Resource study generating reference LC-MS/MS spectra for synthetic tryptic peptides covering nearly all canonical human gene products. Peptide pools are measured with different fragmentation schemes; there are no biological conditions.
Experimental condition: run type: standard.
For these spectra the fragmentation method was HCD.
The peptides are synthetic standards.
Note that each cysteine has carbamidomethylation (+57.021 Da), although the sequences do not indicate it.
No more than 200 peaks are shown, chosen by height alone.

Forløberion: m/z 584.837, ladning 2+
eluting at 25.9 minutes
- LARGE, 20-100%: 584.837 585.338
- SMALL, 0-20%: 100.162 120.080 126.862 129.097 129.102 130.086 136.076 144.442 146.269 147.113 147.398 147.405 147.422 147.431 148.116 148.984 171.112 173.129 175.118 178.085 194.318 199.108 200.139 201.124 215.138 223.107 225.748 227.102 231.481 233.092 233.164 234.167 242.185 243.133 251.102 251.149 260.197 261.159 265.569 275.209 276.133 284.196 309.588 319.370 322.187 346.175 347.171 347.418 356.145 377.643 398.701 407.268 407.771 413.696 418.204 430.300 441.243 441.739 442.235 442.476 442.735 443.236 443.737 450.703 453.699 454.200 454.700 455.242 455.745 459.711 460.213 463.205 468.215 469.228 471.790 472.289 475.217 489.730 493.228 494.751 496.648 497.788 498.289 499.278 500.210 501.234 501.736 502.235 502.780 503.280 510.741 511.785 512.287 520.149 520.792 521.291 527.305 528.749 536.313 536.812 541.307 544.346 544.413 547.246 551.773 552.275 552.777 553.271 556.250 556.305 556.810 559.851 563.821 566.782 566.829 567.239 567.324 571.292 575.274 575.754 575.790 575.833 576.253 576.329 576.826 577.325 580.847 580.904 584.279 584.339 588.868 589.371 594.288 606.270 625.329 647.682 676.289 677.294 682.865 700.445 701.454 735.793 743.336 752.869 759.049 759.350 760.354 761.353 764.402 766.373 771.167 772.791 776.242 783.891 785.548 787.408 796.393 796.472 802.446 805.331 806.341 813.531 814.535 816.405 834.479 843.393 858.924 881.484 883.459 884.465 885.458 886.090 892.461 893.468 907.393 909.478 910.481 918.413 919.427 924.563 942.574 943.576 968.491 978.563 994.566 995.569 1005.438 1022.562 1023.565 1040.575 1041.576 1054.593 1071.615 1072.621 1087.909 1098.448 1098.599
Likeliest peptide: PEEIRGGGLLK
Estimated probability: 99%
Modified residues: none; Calculated monoisotopic mass: 1167.6612 Da; Matched intensity: 92%; Cleavages seen: 9 of 10; Order not shown by the fragments: none
Labelled peaks:
ion	m/z
p²⁺	584.837
p²⁺ iso1	585.338
b10	1022.562
y1	147.113
p-NH3²⁺	576.329
p-H2O²⁺	575.833
b9	909.478
b10²⁺	511.785
y9²⁺	471.790
b10 iso1	1023.565
y1-H2O	129.102
y2	260.197
b9²⁺	455.242
b10²⁺ iso1	512.287
p-NH3²⁺ iso1	576.826
b9 iso1	910.481
y9	942.574
b2	227.102
y1-NH3	130.086
y8	813.531
b3	356.145
a10	994.566
y10²⁺	536.313
y9²⁺ iso1	472.289
b9²⁺ iso1	455.745
y8²⁺	407.268
a2	199.108
y10	1071.615
y6	544.346
y9 iso1	943.576
b8	796.393
a9	881.484
a10 iso1	995.569
b10-H2O²⁺	502.780
y7	700.445
y10²⁺ iso1	536.812
p-NH3²⁺ iso2	577.325
b5	625.329
y10 iso1	1072.621
y9-H2O	924.563
int GLL	284.196
int EI	243.133
int EI-CO	215.138
y8 iso1	814.535
y2-H2O	242.185
int GL	171.112
y10-H2O²⁺	527.305
b4	469.228
y4	430.300
b10-H2O²⁺ iso1	503.280
y10-NH3	1054.593
b8²⁺	398.701
y7 iso1	701.454
y8²⁺ iso1	407.771